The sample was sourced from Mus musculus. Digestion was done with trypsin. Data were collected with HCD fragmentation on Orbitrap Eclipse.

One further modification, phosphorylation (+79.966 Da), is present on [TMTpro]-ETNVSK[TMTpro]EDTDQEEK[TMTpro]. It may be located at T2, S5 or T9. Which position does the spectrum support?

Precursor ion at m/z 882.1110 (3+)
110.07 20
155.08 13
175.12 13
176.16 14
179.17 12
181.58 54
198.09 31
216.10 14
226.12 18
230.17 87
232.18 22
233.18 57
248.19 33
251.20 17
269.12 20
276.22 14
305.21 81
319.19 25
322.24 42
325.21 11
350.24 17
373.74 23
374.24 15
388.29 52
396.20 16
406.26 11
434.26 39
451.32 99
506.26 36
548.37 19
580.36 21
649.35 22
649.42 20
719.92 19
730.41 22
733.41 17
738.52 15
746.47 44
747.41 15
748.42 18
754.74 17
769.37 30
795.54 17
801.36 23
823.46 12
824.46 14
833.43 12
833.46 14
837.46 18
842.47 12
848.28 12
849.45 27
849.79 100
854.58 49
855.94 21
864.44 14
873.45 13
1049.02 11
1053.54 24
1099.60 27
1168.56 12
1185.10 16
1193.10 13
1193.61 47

Agreement with b3 at 649.35 and b4 at 748.42 is found for S5 but not for T2. The fragment evidence, y6 at 1053.54 and y7 at 1168.56, agrees with S5 but not with T9. site: S5 | peptide: [TMTpro]-ETNVS[Phospho]K[TMTpro]EDTDQEEK[TMTpro].

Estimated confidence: probable
Assigned peaks:
451.32  y1
580.36  y2
837.46  y4
1053.54  y6
1168.56  y7
434.26  b1
649.35  b3
748.42  b4
730.41  b4-H2O
747.41  b8-H3PO4 2+
406.26  a1
849.45  prec-H3PO4 3+
305.21  intact tag